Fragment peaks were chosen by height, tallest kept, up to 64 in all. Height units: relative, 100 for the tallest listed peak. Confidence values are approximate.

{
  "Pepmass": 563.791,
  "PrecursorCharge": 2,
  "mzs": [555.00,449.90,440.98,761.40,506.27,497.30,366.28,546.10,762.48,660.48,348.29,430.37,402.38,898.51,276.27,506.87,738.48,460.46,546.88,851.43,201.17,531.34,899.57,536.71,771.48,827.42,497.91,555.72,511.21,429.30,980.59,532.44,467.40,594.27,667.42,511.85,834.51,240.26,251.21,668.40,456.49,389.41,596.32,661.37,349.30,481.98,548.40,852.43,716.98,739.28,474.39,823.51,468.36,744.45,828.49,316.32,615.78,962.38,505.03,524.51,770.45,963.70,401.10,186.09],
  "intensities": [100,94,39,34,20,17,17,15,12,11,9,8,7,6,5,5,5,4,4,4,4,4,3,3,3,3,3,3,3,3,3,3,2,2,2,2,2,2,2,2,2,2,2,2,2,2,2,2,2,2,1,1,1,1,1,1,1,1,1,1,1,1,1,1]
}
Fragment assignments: y2 +EK (276.27), y4 +AI (460.46), y5 +A (531.34), y6 +E (660.48), y7 +T (761.40), y8 +H (898.51), y8 2+ (449.90), y9 2+ +I (506.27), b3 +DIH (366.28), b4 +T (467.40), b6 +EA (667.42), b7 +A (738.48), b8 +I (851.43), b9 +E (980.59), y8-H2O 2+ (440.98), y9-H2O 2+ (497.30), b3-H2O (348.29), b8-NH3 (834.51), a2 (201.17), precursor-H2O 2+ (555.00), y6 M+1 (661.37), b7 M+1 (739.28), y7 M+1 (762.48), b8 M+1 (852.43), y8 M+1 (899.57)
Peptide: DIHTEAAIEK
ID confidence: very strong
Next best: -
Theoretical neutral mass: 1125.5666 Da
Backbone bonds with an ion: 9 of 9
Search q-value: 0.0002

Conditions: The study's record names Bathymodiolus thermophilus and Bathymodiolus azoricus. The sample: material: gill tissue. Digestion was done with trypsin. Low-resolution MS/MS; allow 0.5 m/z on fragment masses.